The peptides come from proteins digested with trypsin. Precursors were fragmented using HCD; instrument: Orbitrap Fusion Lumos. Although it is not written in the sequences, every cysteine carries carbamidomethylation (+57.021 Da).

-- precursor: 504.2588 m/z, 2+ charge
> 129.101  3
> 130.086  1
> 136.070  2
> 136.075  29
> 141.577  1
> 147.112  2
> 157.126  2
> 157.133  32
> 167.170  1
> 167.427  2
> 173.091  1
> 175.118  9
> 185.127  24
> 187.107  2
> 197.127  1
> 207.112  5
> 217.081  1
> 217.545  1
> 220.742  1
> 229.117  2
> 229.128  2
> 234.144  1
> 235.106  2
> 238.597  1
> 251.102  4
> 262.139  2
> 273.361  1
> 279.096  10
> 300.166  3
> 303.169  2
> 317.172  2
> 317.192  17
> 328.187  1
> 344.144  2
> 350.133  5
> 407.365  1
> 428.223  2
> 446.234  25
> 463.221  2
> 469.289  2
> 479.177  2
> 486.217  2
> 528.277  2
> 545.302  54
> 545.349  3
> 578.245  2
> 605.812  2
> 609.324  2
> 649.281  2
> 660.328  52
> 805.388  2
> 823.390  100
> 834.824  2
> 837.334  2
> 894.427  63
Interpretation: IAYN(deam)VEAAR
Reliability: secure
Chemical formula: C44H70N12O15; Mass error: -5.3 ppm; Explained intensity: 89%; Backbone bonds with an ion: 7 of 8; Neutral mass: 1006.503 Da
Marked peaks: 823.390 -> y7 | 894.427 -> y8 | 545.302 -> y5 | 660.328 -> y6 | 157.133 -> a2 | 136.075 -> imm(Y) | 446.234 -> y4 | 185.127 -> b2 | 317.192 -> y3 | 279.096 -> int(YN(deam)) | 175.118 -> y1 | 350.133 -> int(AYN(deam)) | 207.112 -> int(AY-CO) | 251.102 -> int(YN(deam)-CO) | 300.166 -> y3-NH3 | 344.144 -> int(N(deam)VE) | 805.388 -> y7-H2O | 229.128 -> y2-NH3 | 235.106 -> int(AY) | 528.277 -> y5-NH3 | 229.117 -> int(VE) | 463.221 -> b4 | 428.223 -> y4-H2O